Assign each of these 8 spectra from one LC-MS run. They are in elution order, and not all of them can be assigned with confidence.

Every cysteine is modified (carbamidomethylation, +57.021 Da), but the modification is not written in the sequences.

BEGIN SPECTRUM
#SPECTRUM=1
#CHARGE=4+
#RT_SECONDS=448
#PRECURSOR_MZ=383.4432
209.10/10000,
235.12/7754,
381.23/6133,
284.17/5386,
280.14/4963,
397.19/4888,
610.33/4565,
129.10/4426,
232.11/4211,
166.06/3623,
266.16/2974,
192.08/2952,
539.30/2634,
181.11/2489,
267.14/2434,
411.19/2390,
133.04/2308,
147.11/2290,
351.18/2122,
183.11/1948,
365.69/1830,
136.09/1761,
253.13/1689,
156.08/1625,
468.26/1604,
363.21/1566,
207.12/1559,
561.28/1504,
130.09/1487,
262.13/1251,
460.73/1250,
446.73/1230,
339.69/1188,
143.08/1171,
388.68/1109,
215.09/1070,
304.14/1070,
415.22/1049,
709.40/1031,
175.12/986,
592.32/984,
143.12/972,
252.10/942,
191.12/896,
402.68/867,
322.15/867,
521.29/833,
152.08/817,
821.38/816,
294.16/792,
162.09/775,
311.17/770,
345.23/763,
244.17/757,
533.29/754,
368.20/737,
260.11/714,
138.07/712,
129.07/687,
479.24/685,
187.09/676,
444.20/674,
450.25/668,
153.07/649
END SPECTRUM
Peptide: AHAAQ[-17.0265]VTCVAASPHK (0.65)
Annotated peaks:
* 129.10 = y_1-H2O
* 130.09 = y_1-NH3
* 133.04 = imm. C(cam)
* 143.08 = int(AA)
* 147.11 = y_1
* 181.11 = a_2
* 191.12 = y_3++
* 207.12 = int(PH-CO)
* 209.10 = b_2
* 232.11 = int(CV-CO)
* 235.12 = int(PH)
* 260.11 = int(CV)
* 262.13 = b_3-H2O
* 266.16 = y_2-H2O
* 267.14 = y_2-NH3
* 280.14 = b_3
* 284.17 = y_2
* 304.14 = int(SPH-H2O)
* 322.15 = int(SPH)
* 351.18 = b_4
* 363.21 = y_3-H2O
* 365.69 = y_14++++
* 381.23 = y_3
* 402.68 = b_8-H2O++
* 444.20 = b_5-H2O
* 450.25 = y_4-H2O
* 468.26 = y_4
* 521.29 = y_5-H2O
* 533.29 = a_6
* 539.30 = y_5
* 561.28 = b_6
* 592.32 = y_6-H2O
* 610.33 = y_6
* 709.40 = y_7

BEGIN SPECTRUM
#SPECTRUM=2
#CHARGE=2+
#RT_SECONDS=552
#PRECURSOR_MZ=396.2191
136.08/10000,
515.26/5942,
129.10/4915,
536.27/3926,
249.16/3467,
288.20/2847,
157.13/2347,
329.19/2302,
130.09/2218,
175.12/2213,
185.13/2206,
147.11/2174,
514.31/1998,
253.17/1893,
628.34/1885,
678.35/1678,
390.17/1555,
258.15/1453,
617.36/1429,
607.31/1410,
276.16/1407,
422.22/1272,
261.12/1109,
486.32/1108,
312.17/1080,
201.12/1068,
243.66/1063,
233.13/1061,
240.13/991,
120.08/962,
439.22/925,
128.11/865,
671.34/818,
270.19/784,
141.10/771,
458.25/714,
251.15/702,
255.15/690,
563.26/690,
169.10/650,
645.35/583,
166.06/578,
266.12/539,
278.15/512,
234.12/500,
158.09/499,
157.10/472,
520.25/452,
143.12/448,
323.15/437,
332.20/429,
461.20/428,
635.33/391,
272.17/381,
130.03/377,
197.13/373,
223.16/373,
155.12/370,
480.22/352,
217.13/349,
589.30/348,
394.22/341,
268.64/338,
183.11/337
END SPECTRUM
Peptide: IAAPYEK (0.99)
Explained intensity: 44%; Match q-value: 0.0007; Protein: Plasminogen activator inhibitor 1 (SERPINE1, P05121)
Annotated peaks:
* 129.10 = y_1-H2O
* 130.09 = y_1-NH3
* 136.08 = imm. Y
* 147.11 = y_1
* 157.13 = a_2
* 185.13 = b_2
* 240.13 = int(AAP)
* 258.15 = y_2-H2O
* 268.64 = y_4++
* 276.16 = y_2
* 390.17 = int(PYE)
* 439.22 = y_3
* 461.20 = int(APYE)
* 536.27 = y_4
* 589.30 = y_5-H2O
* 607.31 = y_5
* 678.35 = y_6

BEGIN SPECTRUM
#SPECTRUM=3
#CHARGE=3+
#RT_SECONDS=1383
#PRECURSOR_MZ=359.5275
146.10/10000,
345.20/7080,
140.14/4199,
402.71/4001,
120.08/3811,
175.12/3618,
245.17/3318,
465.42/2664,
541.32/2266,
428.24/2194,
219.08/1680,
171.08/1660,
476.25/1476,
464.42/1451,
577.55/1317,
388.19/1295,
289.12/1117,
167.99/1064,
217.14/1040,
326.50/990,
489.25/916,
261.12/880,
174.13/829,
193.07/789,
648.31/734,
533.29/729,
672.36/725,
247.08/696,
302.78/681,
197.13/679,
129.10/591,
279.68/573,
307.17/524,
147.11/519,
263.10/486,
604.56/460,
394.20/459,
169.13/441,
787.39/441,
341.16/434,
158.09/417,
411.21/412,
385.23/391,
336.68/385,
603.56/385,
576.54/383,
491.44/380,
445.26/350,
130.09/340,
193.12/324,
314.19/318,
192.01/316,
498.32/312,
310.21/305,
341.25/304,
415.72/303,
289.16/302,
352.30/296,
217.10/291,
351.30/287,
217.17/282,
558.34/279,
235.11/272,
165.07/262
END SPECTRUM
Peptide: unassigned

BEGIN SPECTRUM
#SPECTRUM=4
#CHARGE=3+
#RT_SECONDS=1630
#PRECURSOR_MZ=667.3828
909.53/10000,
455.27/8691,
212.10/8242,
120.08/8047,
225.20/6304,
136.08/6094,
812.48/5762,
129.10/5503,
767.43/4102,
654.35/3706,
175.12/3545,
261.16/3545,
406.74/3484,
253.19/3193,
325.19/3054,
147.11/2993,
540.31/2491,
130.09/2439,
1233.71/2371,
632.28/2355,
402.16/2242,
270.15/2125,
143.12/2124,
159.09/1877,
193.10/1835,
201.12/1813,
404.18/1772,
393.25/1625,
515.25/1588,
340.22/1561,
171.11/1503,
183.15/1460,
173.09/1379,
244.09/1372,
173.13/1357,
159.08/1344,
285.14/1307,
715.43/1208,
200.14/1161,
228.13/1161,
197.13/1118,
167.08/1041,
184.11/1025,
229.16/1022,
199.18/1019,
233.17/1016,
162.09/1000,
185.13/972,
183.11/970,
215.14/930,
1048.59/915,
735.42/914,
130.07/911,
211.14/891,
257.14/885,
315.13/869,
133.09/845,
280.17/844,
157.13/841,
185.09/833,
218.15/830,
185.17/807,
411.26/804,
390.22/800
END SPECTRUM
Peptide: [+26.0157]-ILSAENIPNLPPGGGLAGKR (0.90)
Explained intensity: 50%; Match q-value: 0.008; Protein: Protein phosphatase 1B (PPM1B, O75688)
Annotated peaks:
* 175.12 = y_1
* 212.10 = int(PGG)
* 225.20 = a_2
* 228.13 = int(GGL)
* 253.19 = b_2
* 315.13 = int(AEN)
* 325.19 = int(NIP)
* 340.22 = b_3
* 393.25 = b_4-H2O
* 402.16 = int(SAEN)
* 406.74 = y_9++
* 411.26 = b_4
* 455.27 = y_10++
* 540.31 = b_5
* 654.35 = b_6
* 715.43 = y_8
* 767.43 = b_7
* 812.48 = y_9
* 909.53 = y_10
* 1233.71 = y_13

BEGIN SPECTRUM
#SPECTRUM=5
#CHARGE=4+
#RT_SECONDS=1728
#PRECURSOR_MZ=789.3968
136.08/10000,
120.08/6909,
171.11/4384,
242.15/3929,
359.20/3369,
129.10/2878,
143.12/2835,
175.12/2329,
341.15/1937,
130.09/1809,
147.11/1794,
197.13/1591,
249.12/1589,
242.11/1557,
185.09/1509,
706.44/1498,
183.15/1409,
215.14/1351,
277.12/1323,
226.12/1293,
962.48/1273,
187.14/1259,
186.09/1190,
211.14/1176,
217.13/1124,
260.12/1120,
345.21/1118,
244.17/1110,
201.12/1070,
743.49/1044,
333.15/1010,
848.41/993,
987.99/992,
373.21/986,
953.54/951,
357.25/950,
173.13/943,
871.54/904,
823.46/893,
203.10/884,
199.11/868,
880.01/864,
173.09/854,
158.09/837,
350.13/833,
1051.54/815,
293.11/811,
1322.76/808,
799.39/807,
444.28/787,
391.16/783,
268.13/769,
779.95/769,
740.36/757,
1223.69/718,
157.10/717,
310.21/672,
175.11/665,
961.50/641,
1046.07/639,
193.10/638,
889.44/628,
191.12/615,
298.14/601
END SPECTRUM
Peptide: unidentified

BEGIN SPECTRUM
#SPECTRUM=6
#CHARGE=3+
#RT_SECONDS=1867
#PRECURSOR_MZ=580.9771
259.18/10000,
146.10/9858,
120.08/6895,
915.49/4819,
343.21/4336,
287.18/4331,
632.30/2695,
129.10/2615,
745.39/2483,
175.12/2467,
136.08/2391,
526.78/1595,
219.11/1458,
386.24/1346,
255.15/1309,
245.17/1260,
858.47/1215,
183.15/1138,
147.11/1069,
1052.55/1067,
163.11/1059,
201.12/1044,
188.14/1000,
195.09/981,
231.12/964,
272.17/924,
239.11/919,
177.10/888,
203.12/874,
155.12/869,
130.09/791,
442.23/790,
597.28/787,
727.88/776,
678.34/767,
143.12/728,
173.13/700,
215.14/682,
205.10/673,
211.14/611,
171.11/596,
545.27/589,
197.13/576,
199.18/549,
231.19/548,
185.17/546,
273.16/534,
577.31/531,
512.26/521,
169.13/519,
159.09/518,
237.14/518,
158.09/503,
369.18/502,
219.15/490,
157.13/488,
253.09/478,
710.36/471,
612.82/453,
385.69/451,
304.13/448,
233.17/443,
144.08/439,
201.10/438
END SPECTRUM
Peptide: [+26.0157]-IFVMATHGLLSSDAPR (0.85)
Explained intensity: 61%; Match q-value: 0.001; Protein: Phosphoribosyl pyrophosphate synthase-associated protein 2 (PRPSAP2, O60256)
Annotated peaks:
* 120.08 = imm. F
* 143.12 = int(GL-CO)
* 158.09 = y_1-NH3
* 171.11 = int(GL)
* 173.13 = int(LS-CO)
* 175.12 = y_1
* 195.09 = int(HG)
* 201.12 = int(LS)
* 203.12 = int(VM-CO)
* 231.12 = int(VM)
* 239.11 = int(TH)
* 255.15 = y_2-NH3
* 259.18 = a_2
* 272.17 = y_2
* 287.18 = b_2
* 304.13 = int(MAT)
* 343.21 = y_3
* 386.24 = b_3
* 442.23 = b_8++
* 526.78 = y_10++
* 545.27 = y_5
* 612.82 = y_12++
* 632.30 = y_6
* 678.34 = y_13++
* 727.88 = y_14++
* 745.39 = y_7
* 858.47 = y_8
* 915.49 = y_9
* 1052.55 = y_10

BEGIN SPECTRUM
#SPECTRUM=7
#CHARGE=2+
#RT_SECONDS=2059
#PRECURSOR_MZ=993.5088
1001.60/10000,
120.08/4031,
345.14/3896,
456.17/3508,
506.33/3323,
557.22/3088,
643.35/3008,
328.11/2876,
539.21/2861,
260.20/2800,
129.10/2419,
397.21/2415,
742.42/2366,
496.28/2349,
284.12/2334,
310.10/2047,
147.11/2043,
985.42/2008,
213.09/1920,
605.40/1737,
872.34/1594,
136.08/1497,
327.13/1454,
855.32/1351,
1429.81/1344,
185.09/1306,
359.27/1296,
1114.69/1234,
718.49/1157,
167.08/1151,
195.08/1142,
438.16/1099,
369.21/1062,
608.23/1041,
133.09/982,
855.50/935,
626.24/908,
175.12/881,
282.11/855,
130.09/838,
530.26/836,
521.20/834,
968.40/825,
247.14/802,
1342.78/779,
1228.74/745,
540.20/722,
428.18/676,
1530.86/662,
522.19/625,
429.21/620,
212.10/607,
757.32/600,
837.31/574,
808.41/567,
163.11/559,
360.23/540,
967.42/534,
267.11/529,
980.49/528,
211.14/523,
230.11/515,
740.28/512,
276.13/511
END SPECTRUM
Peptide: [+26.0157]-EGDQTSNNIPADIVFVLK (0.55)
Annotated peaks:
* 120.08 = imm. F
* 129.10 = y_1-H2O
* 130.09 = y_1-NH3
* 147.11 = y_1
* 185.09 = a_2
* 195.08 = b_2-H2O
* 211.14 = int(IP)
* 212.10 = int(QT-H2O)
* 213.09 = b_2
* 230.11 = int(QT)
* 247.14 = int(VF)
* 260.20 = y_2
* 284.12 = int(PAD)
* 310.10 = b_3-H2O
* 327.13 = int(DQT-H2O)
* 328.11 = b_3
* 345.14 = int(DQT)
* 359.27 = y_3
* 360.23 = int(IVF)
* 397.21 = int(IPAD)
* 428.18 = a_4
* 429.21 = int(SNNI)
* 438.16 = b_4-H2O
* 456.17 = b_4
* 496.28 = int(PADIV)
* 506.33 = y_4
* 539.21 = b_5-H2O
* 557.22 = b_5
* 605.40 = y_5
* 626.24 = b_6-H2O
* 643.35 = int(PADIVF)
* 718.49 = y_6
* 740.28 = b_7-H2O
* 855.32 = b_8-NH3
* 872.34 = b_8
* 967.42 = b_9-H2O
* 968.40 = b_9-NH3
* 985.42 = b_9
* 1001.60 = y_9
* 1114.69 = y_10
* 1228.74 = y_11
* 1342.78 = y_12
* 1429.81 = y_13
* 1530.86 = y_14

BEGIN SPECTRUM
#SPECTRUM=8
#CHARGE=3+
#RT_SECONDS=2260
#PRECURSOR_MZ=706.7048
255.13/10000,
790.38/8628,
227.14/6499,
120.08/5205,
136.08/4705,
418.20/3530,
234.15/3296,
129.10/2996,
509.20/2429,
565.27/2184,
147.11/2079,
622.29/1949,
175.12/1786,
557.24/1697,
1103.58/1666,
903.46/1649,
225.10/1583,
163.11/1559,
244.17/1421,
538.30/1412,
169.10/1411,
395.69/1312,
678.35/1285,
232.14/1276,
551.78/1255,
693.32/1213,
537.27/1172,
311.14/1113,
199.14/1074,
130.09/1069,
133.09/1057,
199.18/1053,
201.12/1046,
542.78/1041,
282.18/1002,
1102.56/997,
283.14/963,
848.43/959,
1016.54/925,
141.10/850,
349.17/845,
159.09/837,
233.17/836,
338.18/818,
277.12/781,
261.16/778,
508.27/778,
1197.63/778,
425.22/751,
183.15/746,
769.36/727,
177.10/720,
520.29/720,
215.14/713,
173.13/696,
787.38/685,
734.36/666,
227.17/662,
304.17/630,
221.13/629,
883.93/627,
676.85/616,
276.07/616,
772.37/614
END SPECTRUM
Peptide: [+26.0157]-LDYFLLSHSLLPALCDSK (0.90)
Explained intensity: 80%; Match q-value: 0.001; Protein: DNA repair nuclease/redox regulator APEX1 (APEX1, P27695)
Annotated peaks:
* 120.08 = imm. F
* 129.10 = y_1-H2O
* 130.09 = y_1-NH3
* 136.08 = imm. Y
* 141.10 = int(PA-CO)
* 147.11 = y_1
* 169.10 = int(PA)
* 173.13 = int(LS-CO)
* 201.12 = int(LS)
* 225.10 = int(SH)
* 227.14 = a_2
* 233.17 = int(FL-CO)
* 234.15 = y_2
* 255.13 = b_2
* 261.16 = int(FL)
* 276.07 = int(CD)
* 282.18 = int(LPA)
* 283.14 = int(YF-CO)
* 311.14 = int(YF)
* 338.18 = int(LSH)
* 349.17 = y_3
* 395.69 = y_7++
* 418.20 = b_3
* 425.22 = int(LSHS)
* 508.27 = b_8++
* 509.20 = y_4
* 537.27 = a_4
* 542.78 = b_9-H2O++
* 551.78 = b_9++
* 557.24 = int(PALCD)
* 565.27 = b_4
* 622.29 = y_5
* 678.35 = b_5
* 693.32 = y_6
* 772.37 = y_7-H2O
* 790.38 = y_7
* 903.46 = y_8
* 1016.54 = y_9
* 1102.56 = b_9
* 1103.58 = y_10
* 1197.63 = b_10-H2O

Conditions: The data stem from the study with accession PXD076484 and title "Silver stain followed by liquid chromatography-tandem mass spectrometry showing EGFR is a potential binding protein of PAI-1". The sample comes from Homo sapiens. The digesting enzyme was trypsin. Acquisition: HCD on Q Exactive Plus.